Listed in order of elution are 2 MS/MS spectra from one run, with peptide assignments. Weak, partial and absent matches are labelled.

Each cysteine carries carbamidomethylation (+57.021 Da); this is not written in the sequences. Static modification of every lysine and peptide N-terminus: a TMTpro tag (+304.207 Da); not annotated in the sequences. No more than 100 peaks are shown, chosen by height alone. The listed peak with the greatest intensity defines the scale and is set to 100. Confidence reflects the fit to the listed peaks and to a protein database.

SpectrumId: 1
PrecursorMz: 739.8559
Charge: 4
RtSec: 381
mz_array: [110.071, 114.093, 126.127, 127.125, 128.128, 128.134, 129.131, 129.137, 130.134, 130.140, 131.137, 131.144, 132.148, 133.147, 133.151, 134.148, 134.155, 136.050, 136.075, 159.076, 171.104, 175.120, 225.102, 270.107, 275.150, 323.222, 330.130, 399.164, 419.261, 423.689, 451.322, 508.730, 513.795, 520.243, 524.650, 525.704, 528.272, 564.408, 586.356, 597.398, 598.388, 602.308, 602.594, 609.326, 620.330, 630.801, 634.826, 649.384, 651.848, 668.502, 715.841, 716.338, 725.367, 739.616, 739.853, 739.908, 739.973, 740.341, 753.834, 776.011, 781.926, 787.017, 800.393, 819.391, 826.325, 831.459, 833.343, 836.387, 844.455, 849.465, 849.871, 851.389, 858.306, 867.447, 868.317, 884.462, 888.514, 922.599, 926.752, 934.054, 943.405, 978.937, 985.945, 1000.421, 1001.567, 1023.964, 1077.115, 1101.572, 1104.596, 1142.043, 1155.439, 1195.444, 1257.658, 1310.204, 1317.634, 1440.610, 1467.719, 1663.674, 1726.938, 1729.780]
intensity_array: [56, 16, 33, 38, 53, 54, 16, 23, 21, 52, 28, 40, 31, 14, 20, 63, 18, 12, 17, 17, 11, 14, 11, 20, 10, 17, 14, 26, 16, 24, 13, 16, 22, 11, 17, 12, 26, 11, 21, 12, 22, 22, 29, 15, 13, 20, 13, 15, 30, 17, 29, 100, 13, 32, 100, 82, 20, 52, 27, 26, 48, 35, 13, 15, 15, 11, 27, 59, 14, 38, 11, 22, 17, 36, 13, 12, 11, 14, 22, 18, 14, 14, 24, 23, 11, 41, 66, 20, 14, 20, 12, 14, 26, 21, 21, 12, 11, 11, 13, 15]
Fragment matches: p++++ at 739.853, b10++ at 716.338, reporter ion at 134.148, imm. H at 110.071, reporter ion at 128.134, reporter ion at 128.128, reporter ion at 130.140, reporter ion at 131.144, b5 at 849.465, reporter ion at 127.125, b17+++ at 787.017, reporter ion at 126.127, reporter ion at 132.148, reporter ion at 131.137, b7-H2O++ at 528.272, y13++ at 985.945, reporter ion at 129.137, y2 at 598.388, reporter ion at 130.134, reporter ion at 133.151, reporter ion at 134.155, reporter ion at 129.131, reporter ion at 133.147, y1 at 451.322, b12-NH3++ at 849.871, b5-H2O at 831.459
Interpretation: SQLESHSDQN(deam)M(ox)HQAEEWFK 20% or SQLESHSDQ(deam)NM(ox)HQAEEWFK 10%

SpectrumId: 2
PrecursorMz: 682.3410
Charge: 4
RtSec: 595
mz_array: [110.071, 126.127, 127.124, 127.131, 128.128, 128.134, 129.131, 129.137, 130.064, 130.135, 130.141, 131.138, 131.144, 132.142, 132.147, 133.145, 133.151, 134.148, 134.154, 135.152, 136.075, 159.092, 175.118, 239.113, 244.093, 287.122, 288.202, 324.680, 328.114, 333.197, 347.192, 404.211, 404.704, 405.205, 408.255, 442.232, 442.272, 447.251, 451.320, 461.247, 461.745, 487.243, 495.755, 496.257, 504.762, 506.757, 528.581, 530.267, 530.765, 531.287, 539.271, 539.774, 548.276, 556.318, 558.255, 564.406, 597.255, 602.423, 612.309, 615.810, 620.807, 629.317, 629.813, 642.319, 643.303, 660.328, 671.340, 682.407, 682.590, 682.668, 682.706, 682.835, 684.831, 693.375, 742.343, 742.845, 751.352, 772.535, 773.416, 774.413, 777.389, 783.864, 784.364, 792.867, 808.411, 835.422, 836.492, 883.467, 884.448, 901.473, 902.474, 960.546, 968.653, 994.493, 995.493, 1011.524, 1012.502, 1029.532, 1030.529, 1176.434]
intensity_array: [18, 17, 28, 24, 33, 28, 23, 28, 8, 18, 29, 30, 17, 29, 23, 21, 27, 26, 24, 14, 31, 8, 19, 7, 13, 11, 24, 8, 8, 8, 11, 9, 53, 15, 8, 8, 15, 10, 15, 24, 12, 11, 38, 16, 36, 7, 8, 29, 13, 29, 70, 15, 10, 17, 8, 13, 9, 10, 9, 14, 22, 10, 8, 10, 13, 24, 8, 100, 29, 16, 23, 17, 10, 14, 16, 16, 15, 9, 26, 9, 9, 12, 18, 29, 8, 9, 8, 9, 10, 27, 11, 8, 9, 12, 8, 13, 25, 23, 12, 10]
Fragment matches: no ion series assigned
Interpretation: no confident match

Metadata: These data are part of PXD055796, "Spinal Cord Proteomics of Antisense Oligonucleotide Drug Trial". Derived from Homo sapiens. Sample conditions: run type: fraction series; material: spinal cord tissue; extract: high-pH reversed-phase peptide fraction; fraction: 55. Digested with trypsin. The mass spectrometer used was Orbitrap Astral, with HCD as the fragmentation method.